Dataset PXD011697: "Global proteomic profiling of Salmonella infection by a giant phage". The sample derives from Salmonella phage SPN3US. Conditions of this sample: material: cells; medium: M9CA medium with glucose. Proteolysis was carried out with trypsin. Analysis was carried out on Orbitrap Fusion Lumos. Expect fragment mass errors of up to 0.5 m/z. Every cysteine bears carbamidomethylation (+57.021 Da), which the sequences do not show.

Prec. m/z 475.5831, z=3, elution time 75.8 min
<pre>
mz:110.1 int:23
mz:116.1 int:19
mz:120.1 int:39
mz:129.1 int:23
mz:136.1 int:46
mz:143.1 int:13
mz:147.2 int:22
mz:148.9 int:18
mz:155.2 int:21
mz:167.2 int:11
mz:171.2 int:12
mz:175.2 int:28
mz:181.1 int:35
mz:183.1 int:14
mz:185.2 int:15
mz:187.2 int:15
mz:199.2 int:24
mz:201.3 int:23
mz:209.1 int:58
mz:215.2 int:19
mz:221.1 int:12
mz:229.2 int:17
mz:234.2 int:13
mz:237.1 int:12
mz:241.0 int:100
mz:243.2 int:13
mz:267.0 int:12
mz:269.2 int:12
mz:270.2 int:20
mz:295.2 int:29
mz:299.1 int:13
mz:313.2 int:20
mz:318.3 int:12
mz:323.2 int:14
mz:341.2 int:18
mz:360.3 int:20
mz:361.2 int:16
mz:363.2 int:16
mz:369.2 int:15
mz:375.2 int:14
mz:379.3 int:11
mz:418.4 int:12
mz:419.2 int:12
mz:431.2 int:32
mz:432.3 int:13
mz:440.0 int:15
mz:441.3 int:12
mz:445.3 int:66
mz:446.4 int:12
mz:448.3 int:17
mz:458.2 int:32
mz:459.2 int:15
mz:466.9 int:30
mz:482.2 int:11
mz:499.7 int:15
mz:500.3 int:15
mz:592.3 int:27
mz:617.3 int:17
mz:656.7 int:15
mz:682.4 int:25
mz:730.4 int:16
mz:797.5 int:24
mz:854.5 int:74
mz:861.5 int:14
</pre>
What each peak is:
ion	m/z
y1	175.2
y4	360.3
y5	431.2
y7	617.3
y8	730.4
y9	861.5
y10 2+	499.7
y13 2+	656.7
b2 or y2-NH3	229.2
imm. H	110.1
y5 iso1	432.3
Interpretation: LDVVHMLGEAGGAR, 0.90
Formula: C60H101N19O19S | Share of listed intensity explained: 15% | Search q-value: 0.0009 | Measured neutral mass: 1423.727 Da